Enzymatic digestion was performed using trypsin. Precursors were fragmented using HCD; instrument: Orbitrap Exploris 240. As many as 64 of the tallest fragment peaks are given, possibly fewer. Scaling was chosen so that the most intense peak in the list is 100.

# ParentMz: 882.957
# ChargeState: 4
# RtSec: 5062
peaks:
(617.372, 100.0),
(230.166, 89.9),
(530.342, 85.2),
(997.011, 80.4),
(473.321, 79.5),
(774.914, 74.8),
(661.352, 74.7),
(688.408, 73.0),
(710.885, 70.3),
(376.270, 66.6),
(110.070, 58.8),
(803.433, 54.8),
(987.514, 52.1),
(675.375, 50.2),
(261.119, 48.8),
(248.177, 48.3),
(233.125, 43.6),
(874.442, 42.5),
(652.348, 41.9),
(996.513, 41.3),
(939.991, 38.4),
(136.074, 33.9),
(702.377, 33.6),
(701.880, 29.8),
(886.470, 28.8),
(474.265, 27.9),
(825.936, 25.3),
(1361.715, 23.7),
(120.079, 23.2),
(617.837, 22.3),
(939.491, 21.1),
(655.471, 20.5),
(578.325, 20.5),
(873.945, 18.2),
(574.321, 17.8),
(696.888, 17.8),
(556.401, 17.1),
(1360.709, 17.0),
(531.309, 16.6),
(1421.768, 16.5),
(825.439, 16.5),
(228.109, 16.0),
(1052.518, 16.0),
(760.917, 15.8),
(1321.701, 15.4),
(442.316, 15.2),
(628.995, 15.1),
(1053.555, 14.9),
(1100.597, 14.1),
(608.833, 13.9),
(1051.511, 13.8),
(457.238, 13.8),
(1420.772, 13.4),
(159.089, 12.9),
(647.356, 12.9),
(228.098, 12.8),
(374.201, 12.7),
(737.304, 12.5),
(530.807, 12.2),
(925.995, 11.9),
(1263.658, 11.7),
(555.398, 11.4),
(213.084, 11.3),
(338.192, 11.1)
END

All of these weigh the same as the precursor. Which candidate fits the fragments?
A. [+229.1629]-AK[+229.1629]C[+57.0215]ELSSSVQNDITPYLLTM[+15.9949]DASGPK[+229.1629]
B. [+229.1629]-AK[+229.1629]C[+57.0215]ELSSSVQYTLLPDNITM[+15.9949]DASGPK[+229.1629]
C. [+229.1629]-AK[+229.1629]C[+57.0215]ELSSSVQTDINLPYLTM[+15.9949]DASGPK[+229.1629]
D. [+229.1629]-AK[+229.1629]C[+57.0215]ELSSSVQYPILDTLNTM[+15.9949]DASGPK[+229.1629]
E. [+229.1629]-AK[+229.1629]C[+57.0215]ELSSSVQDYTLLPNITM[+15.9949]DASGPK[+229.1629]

It's C: [+229.1629]-AK[+229.1629]C[+57.0215]ELSSSVQTDINLPYLTM[+15.9949]DASGPK[+229.1629]. Per candidate, the matched b and y ions number 17 for A, 16 for B, 19 for C, 16 for D and 16 for E.

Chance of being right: 0.99
Annotated peaks: {"617.372": "y4", "230.166": "cleaved tag", "530.342": "y3", "997.011": "b14^2+i", "473.321": "y2", "774.914": "b10^2", "661.352": "b8^2", "688.408": "y5", "710.885": "b9^2", "376.270": "y1", "803.433": "y6", "987.514": "b14-18^2", "261.119": "int PY", "233.125": "int PY-28", "874.442": "b12-17^2", "652.348": "b8-18^2", "996.513": "b14^2", "939.991": "b13^2+i", "136.074": "immonium Y", "702.377": "b9-17^2", "701.880": "b9-18^2", "886.470": "y7-64", "474.265": "b4^2", "825.936": "b11^2+i", "1361.715": "y11-64+i", "617.837": "b7^2", "939.491": "b13^2", "873.945": "b12-18^2", "574.321": "b6^2", "1360.709": "y11-64", "1421.768": "b9+i", "825.439": "b11^2", "1052.518": "y8+i", "1321.701": "b8", "1100.597": "y9-64", "608.833": "b7-18^2", "1051.511": "y8", "1420.772": "b9", "374.201": "int LPY", "737.304": "int PYLTM[+15.9949]D", "530.807": "b5^2", "1263.658": "y10-64"}